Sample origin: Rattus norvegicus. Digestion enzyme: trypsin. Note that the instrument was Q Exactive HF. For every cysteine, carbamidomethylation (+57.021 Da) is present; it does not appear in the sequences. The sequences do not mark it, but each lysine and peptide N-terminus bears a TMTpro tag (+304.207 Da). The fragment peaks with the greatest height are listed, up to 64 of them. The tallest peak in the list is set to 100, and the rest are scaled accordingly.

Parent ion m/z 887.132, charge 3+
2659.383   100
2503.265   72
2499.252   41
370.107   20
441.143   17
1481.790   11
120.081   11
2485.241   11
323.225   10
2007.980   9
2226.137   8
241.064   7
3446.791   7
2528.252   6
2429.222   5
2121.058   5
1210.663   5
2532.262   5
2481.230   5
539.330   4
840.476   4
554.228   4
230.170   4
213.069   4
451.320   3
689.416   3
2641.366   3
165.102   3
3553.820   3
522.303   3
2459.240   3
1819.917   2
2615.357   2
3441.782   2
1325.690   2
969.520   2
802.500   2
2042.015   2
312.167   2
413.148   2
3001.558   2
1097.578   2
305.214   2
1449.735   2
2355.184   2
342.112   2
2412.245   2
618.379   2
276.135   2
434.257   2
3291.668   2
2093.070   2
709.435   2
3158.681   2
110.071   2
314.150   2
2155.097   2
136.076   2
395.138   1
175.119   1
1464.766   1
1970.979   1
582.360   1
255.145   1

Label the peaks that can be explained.
y1	175.119
y3^2	165.102
y5	539.330
y7	709.435
y8	840.476
y9	969.520
y10	1097.578
y11	1210.663
y12	1325.690
y13	1481.790
y17	1970.979
y18	2042.015
y19	2155.097
y20	2226.137
b1	434.257
b3	618.379
b4	689.416
b5	802.500
b10	1449.735
b13	1819.917
b15	2007.980
b16	2121.058
y2-NH3	255.145
y3-NH3	312.167
y5-NH3	522.303
y13-NH3	1464.766
a16	2093.070
precursor	2659.383
cleaved tag	305.214

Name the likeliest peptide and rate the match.
EALALCTDRDLQEMGIPLGPR (0.99)

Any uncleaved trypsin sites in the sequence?
1 altogether: after R9.

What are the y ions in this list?
y1, y3, y5, y7, y8, y9, y10, y11, y12, y13, y17, y18, y19 and y20.

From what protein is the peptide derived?
DDHD domain containing 2 (Ddhd2, D3ZJ91), residues 414 to 434; number of other genes with the same peptide: 1.